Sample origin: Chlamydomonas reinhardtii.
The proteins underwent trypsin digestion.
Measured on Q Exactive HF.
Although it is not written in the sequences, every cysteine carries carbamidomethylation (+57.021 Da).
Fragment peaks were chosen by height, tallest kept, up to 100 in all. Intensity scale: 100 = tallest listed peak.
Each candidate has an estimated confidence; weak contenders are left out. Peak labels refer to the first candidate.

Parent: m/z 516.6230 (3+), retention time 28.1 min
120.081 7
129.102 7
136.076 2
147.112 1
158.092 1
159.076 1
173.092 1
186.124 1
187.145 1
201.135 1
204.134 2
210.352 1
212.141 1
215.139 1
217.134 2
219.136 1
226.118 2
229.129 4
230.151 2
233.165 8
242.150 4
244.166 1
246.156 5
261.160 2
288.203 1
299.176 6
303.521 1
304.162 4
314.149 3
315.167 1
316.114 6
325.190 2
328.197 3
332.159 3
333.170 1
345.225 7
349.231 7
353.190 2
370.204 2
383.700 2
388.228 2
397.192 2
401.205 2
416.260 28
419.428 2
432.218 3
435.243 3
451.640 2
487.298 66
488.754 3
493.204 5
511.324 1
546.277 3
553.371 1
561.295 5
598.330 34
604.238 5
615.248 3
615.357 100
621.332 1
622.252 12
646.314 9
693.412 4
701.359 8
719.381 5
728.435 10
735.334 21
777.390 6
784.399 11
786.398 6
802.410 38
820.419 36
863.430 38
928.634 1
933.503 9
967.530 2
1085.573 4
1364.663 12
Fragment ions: 246.156 (y2), 345.225 (y3), 416.260 (y4), 487.298 (y5), 615.357 (y6), 728.435 (y7), 159.076 (b2), 820.419 (b8), 933.503 (b9), 158.092 (y1-NH3), 229.129 (y2-NH3), 328.197 (y3-NH3), 598.330 (y6-NH3), 370.204 (b4-H2O), 701.359 (b7-H2O), 802.410 (b8-H2O), 187.145 (TL-CO internal), 212.141 (TK-H2O internal), 215.139 (TL internal), 230.151 (TK internal), 242.150 (LQ internal), 314.149 (PFS-H2O internal), 332.159 (PFS internal), 120.081 (immonium F)
Best hit: GTTKPFSTLQAAVAR, 0.99
Modifications: none
Elemental formula: C68H114N20O21
Calculated mass: 1546.8467 Da
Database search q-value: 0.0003
Stretches of unproven order: G1-T2, T3-T8, A14-R15